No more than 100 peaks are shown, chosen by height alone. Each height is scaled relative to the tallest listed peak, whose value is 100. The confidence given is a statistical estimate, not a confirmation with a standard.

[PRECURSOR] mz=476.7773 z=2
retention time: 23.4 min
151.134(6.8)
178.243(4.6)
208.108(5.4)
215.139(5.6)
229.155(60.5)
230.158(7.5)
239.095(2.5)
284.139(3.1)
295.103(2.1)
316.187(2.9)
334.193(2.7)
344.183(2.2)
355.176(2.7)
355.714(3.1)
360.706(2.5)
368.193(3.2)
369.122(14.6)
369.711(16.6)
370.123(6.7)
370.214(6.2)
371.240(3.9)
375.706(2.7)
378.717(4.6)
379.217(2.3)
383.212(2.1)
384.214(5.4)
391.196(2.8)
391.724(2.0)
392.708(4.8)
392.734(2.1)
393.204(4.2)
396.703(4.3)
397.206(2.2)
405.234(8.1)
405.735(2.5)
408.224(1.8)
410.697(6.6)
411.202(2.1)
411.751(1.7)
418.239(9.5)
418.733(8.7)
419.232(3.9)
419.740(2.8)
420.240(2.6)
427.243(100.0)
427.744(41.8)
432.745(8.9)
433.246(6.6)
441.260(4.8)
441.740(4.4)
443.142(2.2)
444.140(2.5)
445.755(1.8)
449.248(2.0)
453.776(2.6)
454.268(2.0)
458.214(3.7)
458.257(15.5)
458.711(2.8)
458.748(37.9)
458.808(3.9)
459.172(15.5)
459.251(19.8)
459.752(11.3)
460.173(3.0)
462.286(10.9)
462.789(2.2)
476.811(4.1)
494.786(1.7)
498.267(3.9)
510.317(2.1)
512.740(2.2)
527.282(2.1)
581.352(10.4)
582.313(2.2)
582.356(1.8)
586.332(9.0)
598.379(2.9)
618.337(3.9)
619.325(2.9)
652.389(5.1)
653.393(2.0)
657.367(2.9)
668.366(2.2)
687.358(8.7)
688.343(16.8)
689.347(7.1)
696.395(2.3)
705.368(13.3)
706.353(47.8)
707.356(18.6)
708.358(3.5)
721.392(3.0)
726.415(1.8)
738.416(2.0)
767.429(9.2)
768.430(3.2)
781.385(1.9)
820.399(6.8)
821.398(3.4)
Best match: APWARRPV
Probability: 99%
Mods: none; Theoretical neutral mass: 951.5403 Da; Mass error: -0.2 ppm; Explained intensity: 14%; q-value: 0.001; Observed mass: 951.540 Da; Residues whose order the peaks leave open: A4-R5
Labelled peaks:
369.71  b6++
581.35  y5-NH3
418.24  b7++
767.43  y6-NH3
432.75  y7-NH3++
433.25  y7-NH3++ isotope
370.21  b6++ isotope
215.14  y2
384.21  y6-NH3++
441.26  y7++
371.24  y3
768.43  y6-NH3 isotope
721.39  b6-NH3
598.38  y5
355.18  b3
360.71  b6-H2O++
582.31  b5
510.32  y4-NH3
392.73  y6++
738.42  b6
582.36  y5-NH3 isotope

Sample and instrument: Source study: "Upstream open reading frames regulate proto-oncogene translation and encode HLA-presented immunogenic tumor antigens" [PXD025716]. Organism of origin: Homo sapiens. Recorded for this sample: material: CD34-enriched hematopoietic progenitor cells from mobilized blood; clinical group: benign (no hematological malignancy); extract: HLA class I peptides (W6/32 immunoaffinity); method: nano-LC-MS/MS, Orbitrap Fusion Lumos, CID, positive. Protease treatment was omitted before the peptides were measured. Fragmentation used: CID.